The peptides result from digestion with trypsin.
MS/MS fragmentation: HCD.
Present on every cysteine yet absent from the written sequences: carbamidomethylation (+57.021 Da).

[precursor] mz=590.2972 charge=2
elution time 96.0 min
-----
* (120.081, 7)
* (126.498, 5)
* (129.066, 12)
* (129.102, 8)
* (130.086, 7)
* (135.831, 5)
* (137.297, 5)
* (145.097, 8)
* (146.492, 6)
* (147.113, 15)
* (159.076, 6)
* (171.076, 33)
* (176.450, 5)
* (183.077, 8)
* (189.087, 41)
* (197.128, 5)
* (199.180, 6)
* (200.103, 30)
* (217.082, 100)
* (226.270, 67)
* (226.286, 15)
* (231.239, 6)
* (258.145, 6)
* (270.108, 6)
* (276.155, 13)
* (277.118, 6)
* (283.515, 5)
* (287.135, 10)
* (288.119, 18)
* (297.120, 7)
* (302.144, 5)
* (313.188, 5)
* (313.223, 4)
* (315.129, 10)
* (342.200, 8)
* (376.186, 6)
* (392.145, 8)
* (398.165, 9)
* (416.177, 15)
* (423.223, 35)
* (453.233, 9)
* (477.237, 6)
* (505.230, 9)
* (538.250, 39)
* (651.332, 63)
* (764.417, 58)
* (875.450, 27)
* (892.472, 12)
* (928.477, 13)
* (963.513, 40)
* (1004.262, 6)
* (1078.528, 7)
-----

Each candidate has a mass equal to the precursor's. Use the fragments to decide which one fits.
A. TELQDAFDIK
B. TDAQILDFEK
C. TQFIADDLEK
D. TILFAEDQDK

The answer is B, TDAQILDFEK. Matching the b and y ions to the spectrum gives 2 for A, 11 for B, 3 for C and 3 for D.

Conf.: confident, 99%
Peak assignments:
120.081	imm(F)
129.102	y1-H2O
130.086	y1-NH3
147.113	y1
189.087	a2
200.103	internal-AQ
217.082	b2
258.145	y2-H2O
270.108	b3-H2O
276.155	y2
277.118	internal-FE
288.119	b3
313.188	internal-AQI
315.129	internal-DAQ
342.200	internal-ILD
376.186	internal-LDF
392.145	internal-DFE
398.165	b4-H2O
416.177	b4
423.223	y3
505.230	internal-LDFE
538.250	y4
651.332	y5
764.417	y6
875.450	y7-NH3
892.472	y7
963.513	y8